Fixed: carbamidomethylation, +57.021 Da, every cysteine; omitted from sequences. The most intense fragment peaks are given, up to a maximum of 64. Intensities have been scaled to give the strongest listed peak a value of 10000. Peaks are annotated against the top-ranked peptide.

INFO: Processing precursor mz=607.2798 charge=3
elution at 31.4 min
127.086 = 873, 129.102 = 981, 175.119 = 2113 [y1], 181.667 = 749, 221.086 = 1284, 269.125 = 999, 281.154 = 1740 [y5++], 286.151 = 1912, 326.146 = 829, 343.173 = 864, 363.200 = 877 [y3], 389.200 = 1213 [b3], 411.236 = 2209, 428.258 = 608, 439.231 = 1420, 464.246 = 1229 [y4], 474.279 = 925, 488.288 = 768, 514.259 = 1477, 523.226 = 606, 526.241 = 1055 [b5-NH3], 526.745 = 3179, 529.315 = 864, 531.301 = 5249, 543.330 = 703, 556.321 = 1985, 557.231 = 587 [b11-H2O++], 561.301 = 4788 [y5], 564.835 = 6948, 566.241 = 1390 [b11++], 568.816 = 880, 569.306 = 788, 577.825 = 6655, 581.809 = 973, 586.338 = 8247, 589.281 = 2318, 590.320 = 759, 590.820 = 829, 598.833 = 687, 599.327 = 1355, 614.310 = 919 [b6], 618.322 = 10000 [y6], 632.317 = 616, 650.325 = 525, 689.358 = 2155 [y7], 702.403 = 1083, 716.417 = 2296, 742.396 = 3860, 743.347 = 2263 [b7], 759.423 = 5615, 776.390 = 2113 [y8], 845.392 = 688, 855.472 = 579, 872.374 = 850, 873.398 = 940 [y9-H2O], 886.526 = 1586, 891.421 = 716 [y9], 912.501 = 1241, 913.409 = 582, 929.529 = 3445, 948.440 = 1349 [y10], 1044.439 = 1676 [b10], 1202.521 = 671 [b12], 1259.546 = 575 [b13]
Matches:
#1 MTRPGAEEGDSAGPTSTR (0.99)
Elemental formula: C71H118N24O30S
Share of listed intensity explained: 32%
Cleavages seen: 12 of 17
Protein match: Conserved protein (Rv0078B, I6X8G2)
Residues: 49-66
Taxon: Mycobacterium tuberculosis
Observed mass: 1818.818 Da
Residues the ladder does not order: M1-R3, P4-A6, S16-T17

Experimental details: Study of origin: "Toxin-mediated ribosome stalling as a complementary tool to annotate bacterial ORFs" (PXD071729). Source organism: Mycobacterium tuberculosis H37Rv. enzyme=trypsin. Measurements were performed with Orbitrap Eclipse as the instrument.